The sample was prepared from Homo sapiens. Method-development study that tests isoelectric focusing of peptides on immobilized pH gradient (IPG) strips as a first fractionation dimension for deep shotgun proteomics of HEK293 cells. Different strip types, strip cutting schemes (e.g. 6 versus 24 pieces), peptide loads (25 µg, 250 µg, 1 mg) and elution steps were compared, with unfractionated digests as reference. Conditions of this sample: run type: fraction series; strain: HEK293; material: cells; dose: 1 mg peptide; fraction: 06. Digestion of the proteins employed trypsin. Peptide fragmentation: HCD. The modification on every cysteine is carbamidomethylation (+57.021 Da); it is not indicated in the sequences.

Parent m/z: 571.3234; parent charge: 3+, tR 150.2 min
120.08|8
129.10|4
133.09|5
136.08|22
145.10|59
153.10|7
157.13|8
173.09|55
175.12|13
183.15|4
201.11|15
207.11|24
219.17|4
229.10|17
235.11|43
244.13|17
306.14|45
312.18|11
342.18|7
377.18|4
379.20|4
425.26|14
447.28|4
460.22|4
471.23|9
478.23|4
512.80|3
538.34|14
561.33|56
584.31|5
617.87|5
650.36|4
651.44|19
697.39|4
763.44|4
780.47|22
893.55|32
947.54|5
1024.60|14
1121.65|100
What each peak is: 175.12 y1 +R, 312.18 y2 +H, 425.26 y3 +L, 538.34 y4 +L, 780.47 y6 +Q[Deamidated]L, 893.55 y7 +L, 447.28 y7++, 1024.60 y8 +M, 512.80 y8++, 1121.65 y9 +P, 561.33 y9++, 617.87 y10++ +I, 173.09 b2 +TA, 244.13 b3 +A, 478.23 b5 +YA, 763.44 y6-NH3, 460.22 b5-H2O, 145.10 a2, 201.11 internal-PM-CO, 207.11 internal-AY-CO, 229.10 internal-PM, 235.11 internal-AY, 306.14 internal-AAY, 342.18 internal-IPM, 377.18 internal-AAYA, 471.23 internal-PMLQ[Deamidated], 584.31 internal-PMLQ[Deamidated]L, 697.39 internal-PMLQ[Deamidated]LL, 136.08 imm. Y
Best hit: TAAYAIPMLQ[Deamidated]LLLHR, confident
Cleavages seen: 11 of 14 | Taxon: Homo sapiens | Observed mass: 1710.948 Da | Stretches of unproven order: T1-A2, Y4-A5, Q10-L11